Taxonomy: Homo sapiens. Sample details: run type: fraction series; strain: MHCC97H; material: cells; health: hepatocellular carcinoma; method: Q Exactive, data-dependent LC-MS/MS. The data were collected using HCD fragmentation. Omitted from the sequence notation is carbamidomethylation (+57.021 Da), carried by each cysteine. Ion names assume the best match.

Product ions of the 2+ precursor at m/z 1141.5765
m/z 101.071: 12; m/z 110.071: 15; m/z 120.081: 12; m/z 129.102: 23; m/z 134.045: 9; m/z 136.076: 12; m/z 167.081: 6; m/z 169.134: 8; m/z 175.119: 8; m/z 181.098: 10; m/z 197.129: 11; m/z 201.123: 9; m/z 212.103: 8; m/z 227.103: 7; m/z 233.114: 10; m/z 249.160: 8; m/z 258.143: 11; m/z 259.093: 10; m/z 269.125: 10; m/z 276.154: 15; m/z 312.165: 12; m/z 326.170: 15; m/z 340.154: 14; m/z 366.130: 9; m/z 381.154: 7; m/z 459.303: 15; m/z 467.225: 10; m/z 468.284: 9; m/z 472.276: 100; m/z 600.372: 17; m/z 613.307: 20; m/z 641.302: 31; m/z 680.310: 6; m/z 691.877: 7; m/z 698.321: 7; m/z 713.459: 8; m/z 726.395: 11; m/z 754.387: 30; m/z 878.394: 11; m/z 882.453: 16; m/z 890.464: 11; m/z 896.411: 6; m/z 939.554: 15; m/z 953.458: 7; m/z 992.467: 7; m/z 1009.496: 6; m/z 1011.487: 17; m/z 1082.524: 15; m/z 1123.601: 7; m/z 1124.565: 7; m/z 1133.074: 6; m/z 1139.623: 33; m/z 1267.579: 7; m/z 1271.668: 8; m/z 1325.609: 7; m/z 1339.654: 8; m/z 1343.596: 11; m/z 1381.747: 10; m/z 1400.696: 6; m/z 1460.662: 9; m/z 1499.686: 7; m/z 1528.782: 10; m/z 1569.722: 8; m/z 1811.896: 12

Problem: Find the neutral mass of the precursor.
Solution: Neutral mass = 2 × (m/z − 1.00728) = 2281.138 Da.

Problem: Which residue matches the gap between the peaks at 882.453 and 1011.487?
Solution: That is a gap of 129.034, so it matches glutamate (E) (residue mass 129.043).

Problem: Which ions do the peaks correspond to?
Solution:
mz,ion
472.276,y4
641.302,b5
754.387,b6
129.102,y1-H2O
613.307,a5
1011.487,b8
600.372,y5
882.453,b7
326.170,internal-PVE
110.071,imm. H
276.154,y2
939.554,y8
1082.524,b9
120.081,imm. F
101.071,imm. Q
1343.596,b11
197.129,internal-PV
726.395,a6
258.143,y2-H2O
1528.782,y13
468.284,internal-PELK
169.134,internal-PV-CO
1271.668,y11
1569.722,b13
713.459,y6
227.103,internal-PE
381.154,internal-NEH
1325.609,b11-H2O
1133.074,parent-NH3²⁺
1400.696,y12

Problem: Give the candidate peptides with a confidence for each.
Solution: FLNEHLQEACTPELKPVEK
ID confidence: 0.99